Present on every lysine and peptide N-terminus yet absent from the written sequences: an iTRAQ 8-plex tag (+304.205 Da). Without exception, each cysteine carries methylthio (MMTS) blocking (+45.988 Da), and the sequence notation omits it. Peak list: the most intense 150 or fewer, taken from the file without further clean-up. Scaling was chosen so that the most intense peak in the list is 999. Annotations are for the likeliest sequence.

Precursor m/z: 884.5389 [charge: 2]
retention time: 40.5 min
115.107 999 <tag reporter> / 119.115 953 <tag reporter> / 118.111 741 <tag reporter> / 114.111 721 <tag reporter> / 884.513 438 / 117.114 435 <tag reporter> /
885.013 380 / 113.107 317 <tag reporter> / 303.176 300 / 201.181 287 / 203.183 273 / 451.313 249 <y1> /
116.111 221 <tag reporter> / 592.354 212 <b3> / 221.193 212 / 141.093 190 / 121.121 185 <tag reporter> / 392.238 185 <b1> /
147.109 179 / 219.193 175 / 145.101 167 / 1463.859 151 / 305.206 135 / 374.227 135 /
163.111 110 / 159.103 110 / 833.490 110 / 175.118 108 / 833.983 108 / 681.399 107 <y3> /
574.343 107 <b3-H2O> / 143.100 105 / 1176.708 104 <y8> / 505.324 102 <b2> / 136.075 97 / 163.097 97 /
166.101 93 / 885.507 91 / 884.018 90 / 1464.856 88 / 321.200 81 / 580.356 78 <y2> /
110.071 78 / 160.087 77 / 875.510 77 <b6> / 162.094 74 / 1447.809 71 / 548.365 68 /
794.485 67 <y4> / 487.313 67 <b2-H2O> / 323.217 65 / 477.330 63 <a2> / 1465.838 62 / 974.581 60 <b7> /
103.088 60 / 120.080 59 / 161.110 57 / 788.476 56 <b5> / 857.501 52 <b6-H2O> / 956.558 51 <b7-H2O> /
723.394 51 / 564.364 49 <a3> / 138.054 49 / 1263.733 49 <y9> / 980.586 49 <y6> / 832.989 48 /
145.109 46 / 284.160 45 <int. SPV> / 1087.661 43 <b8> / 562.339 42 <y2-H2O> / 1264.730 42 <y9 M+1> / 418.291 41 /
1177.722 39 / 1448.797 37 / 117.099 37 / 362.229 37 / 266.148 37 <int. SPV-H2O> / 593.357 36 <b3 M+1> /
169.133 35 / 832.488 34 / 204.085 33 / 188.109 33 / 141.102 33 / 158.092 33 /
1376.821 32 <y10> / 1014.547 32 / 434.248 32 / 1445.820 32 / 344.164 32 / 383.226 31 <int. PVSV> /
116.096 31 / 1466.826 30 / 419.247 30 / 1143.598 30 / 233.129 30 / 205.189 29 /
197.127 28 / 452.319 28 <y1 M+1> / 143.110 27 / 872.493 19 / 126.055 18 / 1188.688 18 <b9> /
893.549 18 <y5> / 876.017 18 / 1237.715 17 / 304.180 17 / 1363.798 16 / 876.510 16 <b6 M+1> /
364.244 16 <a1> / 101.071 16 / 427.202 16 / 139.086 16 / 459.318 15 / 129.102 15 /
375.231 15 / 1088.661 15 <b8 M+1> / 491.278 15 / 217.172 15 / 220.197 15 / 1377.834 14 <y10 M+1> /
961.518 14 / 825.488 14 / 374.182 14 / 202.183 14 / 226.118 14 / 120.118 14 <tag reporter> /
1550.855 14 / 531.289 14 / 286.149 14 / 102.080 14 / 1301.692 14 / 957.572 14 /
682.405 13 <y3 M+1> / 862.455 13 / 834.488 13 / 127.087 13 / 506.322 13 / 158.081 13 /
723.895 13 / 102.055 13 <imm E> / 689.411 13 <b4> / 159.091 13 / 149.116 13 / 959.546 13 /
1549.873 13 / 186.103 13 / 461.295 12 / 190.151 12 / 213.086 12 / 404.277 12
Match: SLSPVSVITEK (confidence 99%)
Mods: only the fixed ones
Calculated mass: 1767.0603 Da
Error: +1.7 ppm
Bond coverage: 10 of 10
Species: Trichinella pseudospiralis

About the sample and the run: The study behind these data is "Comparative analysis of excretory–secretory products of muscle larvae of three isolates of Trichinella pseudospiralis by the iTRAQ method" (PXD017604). Derived from Trichinella pseudospiralis. Sample conditions: material: excretory-secretory products of muscle larvae; time: muscle larva stage; isolates mixed: USA, Australia, Russia (2 channels each). The sample was digested using trypsin. MS used: Q Exactive.